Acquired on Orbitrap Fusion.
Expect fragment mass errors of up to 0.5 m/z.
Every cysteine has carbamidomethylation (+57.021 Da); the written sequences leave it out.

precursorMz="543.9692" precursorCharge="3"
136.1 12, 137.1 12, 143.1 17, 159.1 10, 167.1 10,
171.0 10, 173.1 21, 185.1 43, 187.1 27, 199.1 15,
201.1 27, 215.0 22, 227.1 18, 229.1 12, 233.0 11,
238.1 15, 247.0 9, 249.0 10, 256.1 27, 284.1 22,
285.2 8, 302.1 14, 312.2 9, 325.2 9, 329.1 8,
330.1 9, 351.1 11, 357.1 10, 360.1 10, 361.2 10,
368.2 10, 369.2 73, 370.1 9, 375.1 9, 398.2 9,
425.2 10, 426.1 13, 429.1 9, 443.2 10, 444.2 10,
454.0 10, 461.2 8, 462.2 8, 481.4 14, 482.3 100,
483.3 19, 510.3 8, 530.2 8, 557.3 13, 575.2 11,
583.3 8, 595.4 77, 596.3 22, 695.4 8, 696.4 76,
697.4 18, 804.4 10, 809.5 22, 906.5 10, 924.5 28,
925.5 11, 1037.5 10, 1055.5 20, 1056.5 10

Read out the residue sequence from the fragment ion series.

Precursor m/z 543.9692 at 3+ works out to 1628.886 Da neutral mass.

For the y series, read from the C-terminus and start from water plus a proton (19.018):
y 185.1: +166.1 = an open gap
y 256.1: +71.0 = A
y 369.2: +113.1 = L/I
y 482.3: +113.1 = L/I
y 595.4: +113.1 = L/I
y 696.4: +101.0 = T
y 809.5: +113.1 = L/I
y 924.5: +115.0 = D
y 1055.5: +131.0 = M
Gap from the last y ion to MH+: 574.4 = an open gap

b series, read from the N-terminus, beginning at a proton (1.007):
b2 143.1: +142.1 = maybe A + A
b4 375.1: +232.0 = a gap consistent with M + T
b6 575.2: +200.1 = a gap consistent with A + E, or L/I + S, or T + V

Reading, N- to C-terminus: <gap 142.1><gap 232.0><gap 200.1>MDLTLLLA<gap 166.1> (unresolved stretches are given as masses). Leu and Ile weigh the same, so both are written L.

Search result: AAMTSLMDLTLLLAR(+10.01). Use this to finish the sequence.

142.1 Da is AA, whose residues add up to 142.074.
232.0 Da is MT, whose residues add up to 232.088.
200.1 Da is SL, whose residues add up to 200.116.
166.1 Da is R(+10.01), whose residues add up to 166.109.
Its calculated mass is 1628.887 Da, and the precursor gives 1628.886.

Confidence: almost certain, 99%
Fragment matches:
mz,ion
185.1,y1
256.1,y2
369.2,y3
482.3,y4
595.4,y5
696.4,y6
809.5,y7
924.5,y8
1055.5,y9
143.1,b2
375.1,b4
575.2,b6
167.1,y1-H2O
238.1,y2-H2O
357.1,b4-H2O
444.2,b5-H2O
557.3,b6-H2O
370.1,y3 M+1
483.3,y4 M+1
596.3,y5 M+1
697.4,y6 M+1
925.5,y8 M+1
1056.5,y9 M+1